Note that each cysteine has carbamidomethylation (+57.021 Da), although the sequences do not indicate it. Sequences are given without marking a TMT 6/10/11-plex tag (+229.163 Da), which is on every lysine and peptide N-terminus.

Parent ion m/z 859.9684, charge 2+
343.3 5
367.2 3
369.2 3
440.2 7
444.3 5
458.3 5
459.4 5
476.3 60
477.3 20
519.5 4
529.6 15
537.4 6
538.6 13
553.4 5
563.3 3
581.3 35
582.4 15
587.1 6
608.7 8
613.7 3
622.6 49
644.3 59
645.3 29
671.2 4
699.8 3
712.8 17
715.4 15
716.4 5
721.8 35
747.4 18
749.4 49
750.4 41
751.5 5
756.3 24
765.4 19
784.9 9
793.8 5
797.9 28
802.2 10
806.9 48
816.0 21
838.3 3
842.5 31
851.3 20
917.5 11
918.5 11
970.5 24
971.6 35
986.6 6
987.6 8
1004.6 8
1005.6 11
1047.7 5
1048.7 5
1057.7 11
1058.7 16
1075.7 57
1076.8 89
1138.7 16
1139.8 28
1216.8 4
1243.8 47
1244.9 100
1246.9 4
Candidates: {"ITHPAPASAPAPTSTA": 0.99}
Calculated mass: 1717.9202 Da
Explained intensity: 43%
Backbone bonds with an ion: 8 of 15
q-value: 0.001
Protein match: Translation initiation factor 3 subunit M (PAPYR_6100, A0ABQ8UG81)
Neutral mass: 1717.922 Da
Residues the ladder does not order: P4-A5, P6-A7, P10-A11, P12-A16
What each peak is:
343.3 b1
444.3 b2
458.3 y5-18
476.3 y5
477.3 y5 isotope
553.4 a3
563.3 b3-18
581.3 b3
582.4 b3 isotope
622.6 b11^2
644.3 y7
645.3 y7 isotope
715.4 y8
716.4 y8 isotope
749.4 b5
917.5 b7
970.5 y11
986.6 b8-18
1004.6 b8
1047.7 a9
1057.7 b9-18
1075.7 b9
1138.7 y13
1243.8 b11

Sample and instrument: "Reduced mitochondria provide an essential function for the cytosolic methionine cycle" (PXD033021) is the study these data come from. This one is from Paratrimastix pyriformis. Sample conditions: material: cells; tmt channels: differential centrifugation subcellular fractions (LOPIT). Enzyme used for proteolysis: trypsin. The instrument in this experiment was Orbitrap Fusion; ions were fragmented by CID. Low-resolution MS/MS; allow 0.5 m/z on fragment masses.